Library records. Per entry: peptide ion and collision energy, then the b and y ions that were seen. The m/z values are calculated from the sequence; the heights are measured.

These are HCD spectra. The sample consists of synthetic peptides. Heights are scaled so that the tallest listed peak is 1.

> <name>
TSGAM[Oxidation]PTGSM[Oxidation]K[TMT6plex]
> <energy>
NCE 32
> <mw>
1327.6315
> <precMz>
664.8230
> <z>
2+
1. 865.465:1.00 y6
2. 433.236:0.45 y6++
3. 317.146:0.27 b4
4. 464.181:0.24 b5
5. 667.365:0.21 y4
6. 506.754:0.14 y7++
7. 376.276:0.10 y1
8. 246.108:0.08 b3
9. 768.412:0.08 y5
10. 523.311:0.06 y2
11. 610.343:0.06 y3
12. 570.783:0.04 y9++
13. 384.710:0.03 y5++
14. 1012.500:0.03 y7
15. 189.087:0.02 b2
16. 614.299:0.02 y10++
17. 662.281:0.02 b7

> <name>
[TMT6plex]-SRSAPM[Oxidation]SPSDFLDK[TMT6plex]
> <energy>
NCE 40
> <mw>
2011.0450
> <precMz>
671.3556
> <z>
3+
1. 376.276:1.00 y1
2. 491.303:0.59 y2
3. 604.387:0.44 y3
4. 751.455:0.38 y4
5. 953.514:0.24 y6
6. 1050.567:0.23 y7
7. 866.482:0.17 y5
8. 364.716:0.11 b5++
9. 631.306:0.11 b10++
10. 237.155:0.10 b2++
11. 438.234:0.09 b6++
12. 280.671:0.08 b3++
13. 316.190:0.08 b4++
14. 473.303:0.06 b2
15. 1137.599:0.06 y8
16. 302.697:0.04 y3++
17. 317.202:0.04 b1
18. 525.787:0.04 y7++
19. 481.750:0.03 b7++
20. 728.425:0.03 b5
21. 962.493:0.03 b7
22. 560.335:0.02 b3
23. 573.792:0.02 b9++
24. 875.461:0.02 b6
25. 1261.604:0.02 b10
26. 1636.784:0.02 b13
27. 704.840:0.01 b11++

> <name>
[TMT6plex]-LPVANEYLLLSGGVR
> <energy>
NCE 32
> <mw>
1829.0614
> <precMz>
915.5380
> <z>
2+
1. 1487.822:1.00 y14
2. 343.254:0.88 b1
3. 1291.700:0.11 y12
4. 744.414:0.08 y14++
5. 977.578:0.08 y9
6. 1220.663:0.08 y11
7. 853.498:0.07 b6
8. 175.119:0.06 y1
9. 539.375:0.06 b3
10. 588.346:0.05 y6
11. 610.413:0.05 b4
12. 814.515:0.05 y8
13. 1016.561:0.05 b7
14. 1129.646:0.05 b8
15. 475.262:0.04 y5
16. 701.430:0.04 y7
17. 1106.620:0.04 y10
18. 1242.729:0.04 b9
19. 388.230:0.03 y4
20. 1355.814:0.03 b10
21. 1390.769:0.03 y13
22. 440.307:0.02 b2
23. 724.456:0.02 b5
24. 1655.957:0.02 b14
25. 1442.846:0.01 b11

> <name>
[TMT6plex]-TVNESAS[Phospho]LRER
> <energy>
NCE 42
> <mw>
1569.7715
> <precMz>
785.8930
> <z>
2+
1. 331.218:1.00 b1
2. 175.119:0.74 y1
3. 673.372:0.60 b4
4. 544.329:0.48 b3
5. 430.286:0.44 b2
6. 760.404:0.40 b5
7. 831.441:0.25 b6
8. 304.162:0.21 y2

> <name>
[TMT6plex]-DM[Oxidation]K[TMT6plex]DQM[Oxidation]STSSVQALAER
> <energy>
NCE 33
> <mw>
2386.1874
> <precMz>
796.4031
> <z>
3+
1. 482.762:1.00 b4++
2. 175.119:0.62 y1
3. 960.511:0.38 y9
4. 1061.559:0.38 y10
5. 345.197:0.25 b1
6. 687.378:0.25 y6
7. 850.915:0.25 b11++
8. 873.479:0.25 y8
9. 950.463:0.25 b13++
10. 1148.591:0.25 y11
11. 546.792:0.12 b5++
12. 559.320:0.12 y5
13. 786.447:0.12 y7
14. 914.945:0.12 b12++
15. 1423.685:0.12 y13

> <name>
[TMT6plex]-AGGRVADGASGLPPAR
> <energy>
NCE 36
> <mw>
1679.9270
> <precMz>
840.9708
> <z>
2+
1. 825.458:1.00 y9
2. 856.484:0.95 b7
3. 175.119:0.40 y1
4. 1241.680:0.26 b12
5. 440.262:0.19 y4
6. 621.344:0.16 b12++
7. 1506.823:0.11 b15
8. 1110.590:0.08 y12
9. 669.870:0.07 b13++
10. 940.485:0.07 y10
11. 343.209:0.06 y3
12. 571.351:0.06 b4
13. 1128.596:0.06 b11
14. 301.207:0.04 b1
15. 1011.522:0.04 y11

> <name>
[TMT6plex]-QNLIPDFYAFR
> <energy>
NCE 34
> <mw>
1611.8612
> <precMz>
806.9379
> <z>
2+
1. 703.356:1.00 y5
2. 698.440:0.93 b4
3. 585.356:0.58 b3
4. 915.436:0.44 y7
5. 910.520:0.39 b6
6. 358.229:0.38 b1
7. 175.119:0.33 y1
8. 472.272:0.29 b2
9. 1028.520:0.10 y8
10. 1255.647:0.10 y10
11. 1057.588:0.07 b7
12. 1141.604:0.06 y9
13. 322.187:0.05 y2
14. 393.224:0.04 y3
15. 556.288:0.04 y4
16. 818.383:0.03 y6
17. 1220.651:0.03 b8
18. 1291.688:0.02 b9
19. 1438.757:0.01 b10

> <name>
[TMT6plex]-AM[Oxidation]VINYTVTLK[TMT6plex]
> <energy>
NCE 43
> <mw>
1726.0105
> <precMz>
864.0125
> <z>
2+
1. 301.207:1.00 b1
2. 376.276:0.93 y1
3. 590.407:0.46 y3
4. 448.243:0.40 b2
5. 489.360:0.37 y2
6. 689.476:0.18 y4
7. 547.311:0.15 b3
8. 790.524:0.13 y5
9. 774.438:0.07 b5
10. 660.395:0.06 b4
11. 953.587:0.06 y6
12. 1067.630:0.06 y7
13. 1180.714:0.02 y8
14. 937.501:0.01 b6
15. 1038.549:0.01 b7

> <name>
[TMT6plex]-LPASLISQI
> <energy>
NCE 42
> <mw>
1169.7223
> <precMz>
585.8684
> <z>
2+
1. 598.376:1.00 b4
2. 343.254:0.71 b1
3. 711.460:0.70 b5
4. 511.344:0.17 b3
5. 824.544:0.08 b6
6. 132.102:0.04 y1
7. 260.160:0.03 y2
8. 440.307:0.03 b2
9. 911.576:0.03 b7

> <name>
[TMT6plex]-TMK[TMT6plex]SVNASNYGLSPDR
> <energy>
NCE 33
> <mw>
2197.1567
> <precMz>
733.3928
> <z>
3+
1. 175.119:1.00 y1
2. 806.432:0.58 b11++
3. 696.389:0.48 b9++
4. 560.333:0.45 b6++
5. 503.312:0.42 b5++
6. 1012.530:0.39 b15++
7. 862.974:0.32 b12++
8. 595.852:0.29 b7++
9. 906.490:0.29 b13++
10. 639.368:0.23 b8++
11. 453.778:0.19 b4++
12. 644.336:0.19 y6
13. 777.921:0.19 b10++
14. 807.400:0.19 y7
15. 1008.474:0.19 y9
16. 331.218:0.16 b1
17. 410.262:0.16 b3++
18. 934.480:0.16 y15++
19. 474.231:0.13 y4
20. 1193.555:0.13 y11
21. 387.199:0.10 y3
22. 868.960:0.10 y14++
23. 921.442:0.10 y8
24. 1079.512:0.10 y10
25. 1119.660:0.06 b6

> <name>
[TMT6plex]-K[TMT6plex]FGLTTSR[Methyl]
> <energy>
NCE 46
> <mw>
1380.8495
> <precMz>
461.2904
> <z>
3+
1. 189.135:1.00 y1
2. 396.263:0.48 b3++
3. 276.167:0.16 y2
4. 294.218:0.14 b1++
5. 478.262:0.13 y4
6. 377.214:0.12 y3
7. 452.805:0.12 b4++
8. 795.436:0.11 y7
9. 367.752:0.09 b2++
10. 648.367:0.09 y6
11. 503.328:0.05 b5++
12. 591.346:0.05 y5
13. 587.428:0.03 b1
14. 791.518:0.02 b3

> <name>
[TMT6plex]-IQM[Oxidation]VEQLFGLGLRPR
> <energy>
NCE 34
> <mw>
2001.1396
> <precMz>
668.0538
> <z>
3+
1. 578.851:1.00 y10++
2. 272.172:0.87 y2
3. 768.484:0.74 y7
4. 343.254:0.71 b1
5. 458.280:0.66 y8++
6. 598.378:0.59 y5
7. 471.313:0.53 b2
8. 717.417:0.52 b4
9. 915.552:0.49 y8
10. 974.518:0.47 b6
11. 846.459:0.44 b5
12. 175.119:0.42 y1
13. 384.746:0.39 y7++
14. 514.822:0.30 y9++
15. 643.372:0.27 y11++
16. 830.454:0.24 y14++
17. 865.995:0.22 b13++
18. 692.907:0.20 y12++
19. 299.693:0.19 y5++
20. 356.235:0.18 y6++
21. 1087.602:0.17 b7
22. 711.462:0.15 y6
23. 1028.636:0.13 y9
24. 428.273:0.12 y3
25. 541.357:0.11 y4
26. 214.640:0.06 y3++
27. 914.521:0.06 b14++
28. 271.182:0.04 y4++
29. 1156.695:0.04 y10

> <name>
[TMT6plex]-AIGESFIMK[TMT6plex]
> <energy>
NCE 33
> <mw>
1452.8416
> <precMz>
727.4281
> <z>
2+
1. 301.207:1.00 b1
2. 376.276:0.57 y1
3. 1040.565:0.53 y7
4. 834.456:0.41 b6
5. 854.501:0.27 y5
6. 1153.649:0.27 y8
7. 414.291:0.26 b2
8. 1078.580:0.22 b8
9. 687.387:0.21 b5
10. 507.316:0.19 y2
11. 620.400:0.19 y3
12. 767.469:0.16 y4
13. 947.540:0.16 b7